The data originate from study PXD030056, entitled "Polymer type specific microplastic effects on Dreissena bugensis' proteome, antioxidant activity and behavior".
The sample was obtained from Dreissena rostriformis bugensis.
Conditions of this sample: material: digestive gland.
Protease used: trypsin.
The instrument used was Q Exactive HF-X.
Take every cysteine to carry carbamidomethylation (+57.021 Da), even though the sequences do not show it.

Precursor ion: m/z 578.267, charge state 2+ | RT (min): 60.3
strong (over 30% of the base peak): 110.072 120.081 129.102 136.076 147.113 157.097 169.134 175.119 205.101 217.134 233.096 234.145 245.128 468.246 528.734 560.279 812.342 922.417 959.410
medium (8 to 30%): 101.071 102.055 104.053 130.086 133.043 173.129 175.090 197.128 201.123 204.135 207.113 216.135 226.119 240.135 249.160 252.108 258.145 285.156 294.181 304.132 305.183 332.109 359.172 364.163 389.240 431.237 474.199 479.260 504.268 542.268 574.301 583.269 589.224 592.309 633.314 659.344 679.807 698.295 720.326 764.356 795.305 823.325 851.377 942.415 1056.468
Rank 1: VPFNDDYASK 0.99
Mods: none
Molecular formula: C52H74N12O18
Backbone bonds with an ion: 9 of 9
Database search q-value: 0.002
From protein: Uncharacterized protein (DPMN_044458, A0A9D4HWH5)
Precursor neutral mass: 1154.519 Da
Residues the ladder does not order: none
Assigned peaks: y_1+ (147.113); y_2+ (234.145); y_3+ (305.183); y_4+ (468.246); y_5+ (583.269); y_6+ (698.295); y_7+ (812.342); y_8+ (959.410); y_9+ (1056.468); y_9++ (528.734); b_2+ (197.128); y_1-H2O+ (129.102); y_1-NH3+ (130.086); y_2-H2O+ (216.135); a_2+ (169.134); internal-PFN (359.172); internal-PFND (474.199); internal-PFNDD (589.224); imm. F (120.081); imm. Y (136.076)